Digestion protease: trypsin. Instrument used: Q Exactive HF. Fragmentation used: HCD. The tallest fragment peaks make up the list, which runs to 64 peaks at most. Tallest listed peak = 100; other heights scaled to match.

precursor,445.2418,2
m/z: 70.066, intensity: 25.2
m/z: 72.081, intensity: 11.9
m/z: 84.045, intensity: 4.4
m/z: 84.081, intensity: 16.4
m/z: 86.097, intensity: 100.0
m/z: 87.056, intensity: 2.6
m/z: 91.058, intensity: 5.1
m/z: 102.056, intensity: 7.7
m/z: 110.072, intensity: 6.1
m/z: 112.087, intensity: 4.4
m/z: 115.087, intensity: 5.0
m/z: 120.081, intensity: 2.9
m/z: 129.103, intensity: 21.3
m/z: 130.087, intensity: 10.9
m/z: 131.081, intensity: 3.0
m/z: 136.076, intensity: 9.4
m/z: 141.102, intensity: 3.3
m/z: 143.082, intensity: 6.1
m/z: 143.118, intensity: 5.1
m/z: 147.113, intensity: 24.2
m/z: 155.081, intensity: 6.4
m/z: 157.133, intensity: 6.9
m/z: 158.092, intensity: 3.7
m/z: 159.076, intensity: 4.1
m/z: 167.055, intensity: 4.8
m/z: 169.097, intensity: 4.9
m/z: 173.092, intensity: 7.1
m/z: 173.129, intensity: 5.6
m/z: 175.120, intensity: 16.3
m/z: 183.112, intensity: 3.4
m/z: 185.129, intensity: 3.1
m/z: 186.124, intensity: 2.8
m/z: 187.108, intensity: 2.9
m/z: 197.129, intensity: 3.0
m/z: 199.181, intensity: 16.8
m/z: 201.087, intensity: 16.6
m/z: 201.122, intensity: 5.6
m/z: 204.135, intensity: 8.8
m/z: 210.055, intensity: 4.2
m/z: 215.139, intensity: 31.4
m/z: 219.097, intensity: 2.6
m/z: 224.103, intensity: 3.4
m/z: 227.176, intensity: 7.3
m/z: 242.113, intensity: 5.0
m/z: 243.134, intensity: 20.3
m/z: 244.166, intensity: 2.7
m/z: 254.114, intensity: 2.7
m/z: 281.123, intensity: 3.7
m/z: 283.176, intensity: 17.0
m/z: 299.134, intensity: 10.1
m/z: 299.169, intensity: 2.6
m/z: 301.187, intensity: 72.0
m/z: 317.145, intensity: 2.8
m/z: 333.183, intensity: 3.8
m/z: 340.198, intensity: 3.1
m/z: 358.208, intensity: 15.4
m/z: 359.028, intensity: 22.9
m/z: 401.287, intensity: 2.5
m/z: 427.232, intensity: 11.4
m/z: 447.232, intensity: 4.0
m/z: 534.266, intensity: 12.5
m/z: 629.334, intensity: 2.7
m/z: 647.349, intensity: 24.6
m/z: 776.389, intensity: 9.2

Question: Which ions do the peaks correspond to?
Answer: Imm-L/I 86.097, a2 215.139, y6 647.349, b2 243.134, y1 175.120, y5 534.266, y7 776.389, Imm-E 102.056, Imm-E-H2O 84.045, Imm-R-NH3 112.087, y4 447.232, y1-NH3 158.092, y6-H2O 629.334, Imm-N 87.056

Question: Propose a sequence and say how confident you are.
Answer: IELSNTGR
ID confidence: 99%
Other contenders: none

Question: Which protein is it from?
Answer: Putative carbonic anhydrase 5 (cah-5, Q10462, Caenorhabditis elegans), residues 78 to 85.